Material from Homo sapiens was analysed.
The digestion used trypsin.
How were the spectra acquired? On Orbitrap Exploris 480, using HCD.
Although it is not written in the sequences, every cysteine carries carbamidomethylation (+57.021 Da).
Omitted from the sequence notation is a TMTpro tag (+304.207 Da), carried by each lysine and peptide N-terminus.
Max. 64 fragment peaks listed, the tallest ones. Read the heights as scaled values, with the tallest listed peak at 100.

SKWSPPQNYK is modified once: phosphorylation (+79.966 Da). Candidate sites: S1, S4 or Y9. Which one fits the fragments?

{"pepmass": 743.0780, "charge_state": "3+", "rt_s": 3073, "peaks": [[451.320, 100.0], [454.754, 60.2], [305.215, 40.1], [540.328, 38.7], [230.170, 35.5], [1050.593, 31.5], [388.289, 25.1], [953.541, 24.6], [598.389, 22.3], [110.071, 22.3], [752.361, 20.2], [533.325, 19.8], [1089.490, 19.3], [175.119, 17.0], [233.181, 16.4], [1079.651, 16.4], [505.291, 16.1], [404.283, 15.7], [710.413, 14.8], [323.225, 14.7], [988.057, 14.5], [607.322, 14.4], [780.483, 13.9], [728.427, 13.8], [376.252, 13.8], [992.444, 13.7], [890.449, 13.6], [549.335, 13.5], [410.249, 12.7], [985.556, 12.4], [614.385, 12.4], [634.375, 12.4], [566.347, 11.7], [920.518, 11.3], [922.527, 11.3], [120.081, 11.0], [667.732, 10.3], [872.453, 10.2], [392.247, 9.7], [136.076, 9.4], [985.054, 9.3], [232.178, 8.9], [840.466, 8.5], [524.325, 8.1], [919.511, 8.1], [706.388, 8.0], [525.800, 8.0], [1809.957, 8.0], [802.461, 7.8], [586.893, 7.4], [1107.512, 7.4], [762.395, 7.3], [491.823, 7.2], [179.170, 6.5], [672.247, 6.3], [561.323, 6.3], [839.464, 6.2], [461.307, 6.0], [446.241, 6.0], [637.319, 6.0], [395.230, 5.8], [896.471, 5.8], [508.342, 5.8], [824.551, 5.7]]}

The modification sits at S4, so the peptide is SKWS[Phospho]PPQNYK. Looking at b1 at 392.247 and b2 at 824.551, the match is with S4, not with S1. The modification must be on S4, not on Y9, to fit y3 at 728.427, y5 at 953.541 and y6 at 1050.593.

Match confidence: confident
Interpreted peaks:
451.320: y1
305.215: tag ion
540.328: b4-H3PO4++
1050.593: y6
953.541: y5
1079.651: b4-H3PO4
710.413: precursor-H3PO4+++
728.427: y3
614.385: y2
392.247: b1
136.076: imm Y
525.800: y6++
839.464: y4-NH3
824.551: b2